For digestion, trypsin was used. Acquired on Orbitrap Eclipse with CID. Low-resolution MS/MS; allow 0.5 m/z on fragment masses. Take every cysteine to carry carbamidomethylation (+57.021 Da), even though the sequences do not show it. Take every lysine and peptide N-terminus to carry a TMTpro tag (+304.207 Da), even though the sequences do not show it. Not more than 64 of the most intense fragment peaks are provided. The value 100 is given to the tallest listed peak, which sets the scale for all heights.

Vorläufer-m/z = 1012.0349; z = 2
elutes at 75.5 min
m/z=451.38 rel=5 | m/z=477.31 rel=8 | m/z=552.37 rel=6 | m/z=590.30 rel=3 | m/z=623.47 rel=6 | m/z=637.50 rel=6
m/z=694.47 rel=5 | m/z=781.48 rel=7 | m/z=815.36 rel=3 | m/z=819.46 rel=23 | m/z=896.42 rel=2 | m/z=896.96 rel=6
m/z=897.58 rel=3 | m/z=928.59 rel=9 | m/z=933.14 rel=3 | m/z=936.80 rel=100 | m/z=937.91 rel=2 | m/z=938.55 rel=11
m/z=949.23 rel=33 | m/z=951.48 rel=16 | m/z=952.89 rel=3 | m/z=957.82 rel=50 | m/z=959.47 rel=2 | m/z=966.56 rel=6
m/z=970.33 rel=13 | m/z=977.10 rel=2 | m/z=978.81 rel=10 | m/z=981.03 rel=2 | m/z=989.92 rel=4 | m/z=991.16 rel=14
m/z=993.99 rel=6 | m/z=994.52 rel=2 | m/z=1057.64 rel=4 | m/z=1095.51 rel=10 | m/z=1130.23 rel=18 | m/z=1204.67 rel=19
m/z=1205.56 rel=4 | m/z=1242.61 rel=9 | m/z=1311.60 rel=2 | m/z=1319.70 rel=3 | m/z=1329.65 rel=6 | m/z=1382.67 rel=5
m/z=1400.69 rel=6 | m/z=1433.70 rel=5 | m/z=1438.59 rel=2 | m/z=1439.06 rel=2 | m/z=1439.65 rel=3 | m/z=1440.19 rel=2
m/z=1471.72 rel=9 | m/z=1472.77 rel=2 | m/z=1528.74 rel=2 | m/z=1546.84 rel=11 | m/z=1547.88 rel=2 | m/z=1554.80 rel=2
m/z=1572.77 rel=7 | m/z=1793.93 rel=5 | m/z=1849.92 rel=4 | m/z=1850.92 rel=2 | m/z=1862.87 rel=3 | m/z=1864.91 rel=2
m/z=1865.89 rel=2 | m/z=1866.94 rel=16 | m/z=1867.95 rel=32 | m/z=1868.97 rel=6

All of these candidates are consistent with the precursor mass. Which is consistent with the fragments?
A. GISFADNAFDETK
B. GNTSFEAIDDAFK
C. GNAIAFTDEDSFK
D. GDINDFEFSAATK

D.

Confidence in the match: 99%
Peak identities: y1 (451.38), y2 (552.37), y3 (623.47), y4 (694.47), y5 (781.48), y6 (928.59), y7 (1057.64), y8 (1204.67), y9 (1319.70), y10 (1433.70), y11 (1546.84), b2 (477.31), b3 (590.30), b5 (819.46), b6 (966.56), b7 (1095.51), b8 (1242.61), b9 (1329.65), b10 (1400.69), b11 (1471.72), b12 (1572.77), y11-18 (1528.74), b9-18 (1311.60), b10-18 (1382.67), b12-18 (1554.80), a6 (938.55), y8 isotope (1205.56), b11 isotope (1472.77), y11 isotope (1547.88)